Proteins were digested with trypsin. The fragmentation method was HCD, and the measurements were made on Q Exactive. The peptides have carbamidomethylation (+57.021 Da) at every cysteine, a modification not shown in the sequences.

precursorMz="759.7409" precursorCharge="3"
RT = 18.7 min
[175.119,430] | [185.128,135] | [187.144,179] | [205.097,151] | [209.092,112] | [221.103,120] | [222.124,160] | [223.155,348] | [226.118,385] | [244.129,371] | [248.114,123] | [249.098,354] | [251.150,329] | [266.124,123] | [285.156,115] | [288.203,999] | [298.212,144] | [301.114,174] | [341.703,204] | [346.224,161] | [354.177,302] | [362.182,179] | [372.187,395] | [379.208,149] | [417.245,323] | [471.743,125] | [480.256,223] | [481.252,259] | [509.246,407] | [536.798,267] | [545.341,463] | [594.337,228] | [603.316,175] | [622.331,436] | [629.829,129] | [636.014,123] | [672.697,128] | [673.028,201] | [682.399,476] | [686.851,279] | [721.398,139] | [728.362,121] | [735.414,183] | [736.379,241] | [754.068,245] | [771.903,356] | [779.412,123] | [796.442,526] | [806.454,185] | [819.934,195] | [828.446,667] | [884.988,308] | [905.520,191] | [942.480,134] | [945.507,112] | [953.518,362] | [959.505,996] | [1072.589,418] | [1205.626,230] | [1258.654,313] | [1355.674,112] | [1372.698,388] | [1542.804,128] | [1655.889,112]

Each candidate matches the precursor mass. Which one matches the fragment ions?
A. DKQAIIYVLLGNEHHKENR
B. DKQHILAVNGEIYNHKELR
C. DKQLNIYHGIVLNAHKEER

B fits best. b and y ions matched: 4 for A, 31 for B and 4 for C.

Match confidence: 99%
Ion assignments: 175.119: y1 | 185.128: int. LA | 223.155: int. HI-CO | 226.118: b2-H2O | 244.129: b2 | 251.150: int. HI | 266.124: int. QH | 285.156: int. AVN | 288.203: y2 | 298.212: int. ILA | 301.114: int. NGE | 341.703: y5²⁺ | 354.177: b3-H2O | 372.187: b3 | 379.208: int. QHI | 417.245: y3 | 471.743: y7-NH3²⁺ | 480.256: y7²⁺ | 481.252: a4 | 509.246: b4 | 536.798: y8²⁺ | 545.341: y4 | 594.337: a5 | 603.316: b11²⁺ | 622.331: b5 | 629.829: y10²⁺ | 636.014: y16³⁺ | 682.399: y5 | 686.851: y11²⁺ | 721.398: y18³⁺ | 735.414: b6 | 736.379: y12²⁺ | 754.068: p-NH3³⁺ | 771.903: y13²⁺ | 779.412: y6-NH3 | 796.442: y6 | 806.454: b7 | 819.934: y14-NH3²⁺ | 828.446: y14²⁺ | 884.988: y15²⁺ | 905.520: b8 | 942.480: y7-NH3 | 953.518: y16²⁺ | 959.505: y7 | 1072.589: y8 | 1205.626: b11 | 1258.654: y10 | 1355.674: y11-NH3 | 1372.698: y11 | 1542.804: y13 | 1655.889: y14